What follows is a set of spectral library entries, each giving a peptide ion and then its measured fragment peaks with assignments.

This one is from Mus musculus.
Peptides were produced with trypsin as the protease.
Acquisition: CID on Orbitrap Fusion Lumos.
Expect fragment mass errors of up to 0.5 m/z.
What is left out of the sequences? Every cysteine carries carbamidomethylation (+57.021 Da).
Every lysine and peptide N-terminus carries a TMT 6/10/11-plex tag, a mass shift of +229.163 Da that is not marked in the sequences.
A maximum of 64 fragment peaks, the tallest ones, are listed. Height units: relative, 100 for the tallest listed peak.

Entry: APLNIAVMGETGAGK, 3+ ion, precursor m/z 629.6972
```
727.92;100 [b13++]
696.34;71
433.26;58 [y2]
683.38;56 [b12-H2O++]
663.79;44 [b11++]
756.44;28 [b14++]
561.24;24 [y4]
613.28;22 [b10++]
454.89;20 [b7++]
504.30;15 [y3]
376.27;15 [y1]
692.41;14 [b12++]
520.33;13 [b8++]
617.81;13
609.14;10
548.87;10 [b9++]
908.43;8 [b7]
662.37;8 [y5]
405.13;8
623.72;7
718.94;6 [b13-H2O++]
434.08;5 [y2 isotope]
620.56;4
830.40;4 [y7-H2O]
848.29;4 [y7]
1039.43;4
601.30;4
809.39;4 [b6]
639.30;4
481.33;4 [y8-H2O++]
901.34;4
415.99;4
747.11;3
654.83;3 [b11-H2O++]
616.85;3
579.40;3
738.50;2 [b5]
529.32;2
530.26;2
415.21;2 [y2-H2O]
681.95;2
684.69;2
618.97;2
801.16;2
729.49;2
675.32;2
827.26;2
649.93;2
773.19;2
369.83;2
695.73;2
473.32;2
761.82;2
961.42;2
727.12;2
375.29;2
647.81;2
818.46;2
318.05;2
562.19;2 [y4 isotope]
546.66;1
615.84;1
521.40;1
709.07;1
```
Confidence in the match: very strong

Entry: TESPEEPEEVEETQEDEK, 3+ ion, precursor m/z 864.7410
```
987.08;100 [b15++]
902.24;60 [b6]
978.37;50 [y6]
847.30;45
620.22;44 [y3]
846.58;43
749.35;42 [y4]
903.22;42 [b6 isotope]
852.96;38
376.31;38 [y1]
855.91;35
678.82;33 [b10++]
1258.72;32
629.78;31 [b9++]
621.19;30
832.79;30
837.50;29
849.01;27
834.82;25
838.28;23
829.27;22
766.11;21
850.84;20
913.84;19
750.26;19 [y4 isotope]
505.29;18 [y2]
878.43;17
1357.65;17
827.15;17
987.90;17
791.31;16
1100.31;16
731.28;15 [y4-H2O]
699.23;15
982.58;15
1073.38;15
356.29;14
714.16;14
547.28;14 [b3]
1109.80;14
770.98;14
849.79;14
506.22;14
1486.58;14
877.27;14 [y5]
854.43;14
1043.80;13
835.73;13
1195.76;13
795.26;13
756.95;13
799.23;13
732.21;13
825.30;13
794.07;12
1356.64;12 [b10]
1107.40;12 [y7]
1044.92;12
766.91;12
1573.44;12
828.21;12
558.46;12
814.78;11
1200.53;11
```
Confidence in the match: very strong

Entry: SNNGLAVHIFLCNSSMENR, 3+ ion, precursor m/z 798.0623
```
511.97;100 [b8++]
568.54;67 [b9++]
642.04;56 [b10++]
1258.54;53
786.58;52 [b6]
885.45;51 [b7]
698.60;33 [b11++]
1257.50;28 [y10]
886.44;26 [b7 isotope]
997.39;26 [y8]
1110.36;25 [y9]
685.33;24
1371.77;20
1111.51;18 [y9 isotope]
754.52;18 [y12++]
998.41;18 [y8 isotope]
1052.98;15 [b17++]
789.47;14
770.47;13
497.97;13
837.23;11 [y7]
715.24;9 [b5]
1259.72;9
979.80;9
879.12;9 [b14++]
1370.57;9 [y11]
835.92;8 [b13++]
780.35;8
602.26;7 [b4]
723.23;7 [y6]
913.46;7 [b15-H2O++]
772.33;6
778.54;6 [b12++]
628.16;6
824.28;6
838.18;6 [y7 isotope]
554.55;5
1043.97;5
746.40;5
393.70;5
904.48;4
636.25;4 [y5]
1240.52;4
289.24;4
980.88;4
1023.57;4
724.04;4 [y6 isotope]
783.83;4
684.43;3
569.52;3
923.00;3
699.40;3
1507.70;3 [y12]
1135.35;3
1022.44;3 [b8]
749.49;3
1441.05;3
776.22;3
870.91;3
1109.48;3 [b18++]
725.19;3
857.37;3
1241.52;3
887.22;3
```
Confidence in the match: very strong